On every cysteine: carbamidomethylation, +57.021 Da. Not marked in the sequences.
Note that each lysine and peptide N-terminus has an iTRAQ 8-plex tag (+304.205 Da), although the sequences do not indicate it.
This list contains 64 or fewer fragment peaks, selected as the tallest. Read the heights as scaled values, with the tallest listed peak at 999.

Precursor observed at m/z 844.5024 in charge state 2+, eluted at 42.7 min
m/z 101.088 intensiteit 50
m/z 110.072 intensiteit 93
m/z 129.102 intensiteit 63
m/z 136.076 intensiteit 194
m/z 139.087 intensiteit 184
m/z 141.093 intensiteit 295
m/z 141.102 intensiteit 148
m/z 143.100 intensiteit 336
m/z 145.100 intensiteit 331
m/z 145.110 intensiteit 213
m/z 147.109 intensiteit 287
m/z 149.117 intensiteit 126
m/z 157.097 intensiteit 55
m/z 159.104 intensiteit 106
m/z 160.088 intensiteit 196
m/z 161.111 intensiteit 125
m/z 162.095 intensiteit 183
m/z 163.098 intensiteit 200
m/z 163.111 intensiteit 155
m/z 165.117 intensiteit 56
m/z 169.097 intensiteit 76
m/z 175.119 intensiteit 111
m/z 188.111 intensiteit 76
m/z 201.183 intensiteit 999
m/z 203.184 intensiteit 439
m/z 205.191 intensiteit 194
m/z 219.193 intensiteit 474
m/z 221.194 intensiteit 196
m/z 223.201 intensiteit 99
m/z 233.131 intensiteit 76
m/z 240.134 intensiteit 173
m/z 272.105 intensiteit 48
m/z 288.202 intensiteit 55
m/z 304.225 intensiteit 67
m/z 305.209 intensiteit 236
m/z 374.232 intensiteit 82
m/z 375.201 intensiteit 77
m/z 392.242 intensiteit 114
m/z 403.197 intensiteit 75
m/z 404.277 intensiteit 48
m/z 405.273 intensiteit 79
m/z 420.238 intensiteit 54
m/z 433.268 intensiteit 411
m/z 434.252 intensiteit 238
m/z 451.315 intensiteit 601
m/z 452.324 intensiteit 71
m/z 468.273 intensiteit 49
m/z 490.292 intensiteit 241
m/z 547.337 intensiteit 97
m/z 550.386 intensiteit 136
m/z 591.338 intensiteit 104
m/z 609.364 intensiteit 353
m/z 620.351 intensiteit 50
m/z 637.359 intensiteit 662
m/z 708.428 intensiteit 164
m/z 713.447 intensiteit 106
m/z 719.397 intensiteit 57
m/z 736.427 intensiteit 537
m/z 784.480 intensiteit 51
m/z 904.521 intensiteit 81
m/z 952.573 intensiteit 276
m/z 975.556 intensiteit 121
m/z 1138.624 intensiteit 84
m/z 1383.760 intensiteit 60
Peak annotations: 136.076 -> imm. Y, 240.134 -> internal PAA, 305.209 -> whole tag, 403.197 -> internal PAAY, 405.273 -> a(1), 433.268 -> b(1), 451.315 -> y(1), 468.273 -> y(6)-NH3^2, 490.292 -> b(2), 550.386 -> y(2), 591.338 -> y(8)-NH3^2, 609.364 -> a(3), 637.359 -> b(3), 708.428 -> a(4), 713.447 -> y(3), 719.397 -> b(4)-NH3, 736.427 -> b(4), 784.480 -> y(4), 904.521 -> b(6), 952.573 -> y(6), 975.556 -> b(7), 1138.624 -> b(8)
Proposed peptide: QGFVPAAYVK
Match confidence: secure
Not ruled out: -
Modifications: only the fixed ones
Molecular formula: C66[13C]14H126N18[15N]2O19
Monoisotopic mass: 1686.9919 Da
Intensity explained: 41%
Bonds covered: 8 of 9
Protein's organism: Homo sapiens
Order not fixed by the main ion series: P5-A6

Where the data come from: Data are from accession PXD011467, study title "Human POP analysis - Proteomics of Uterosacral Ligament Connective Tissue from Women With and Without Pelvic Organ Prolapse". The specimen is from Homo sapiens. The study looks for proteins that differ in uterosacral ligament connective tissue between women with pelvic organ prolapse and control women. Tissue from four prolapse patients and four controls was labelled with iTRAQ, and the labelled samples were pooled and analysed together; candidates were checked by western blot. Proteins were cut into peptides with trypsin. Mass spectrometer: Q Exactive.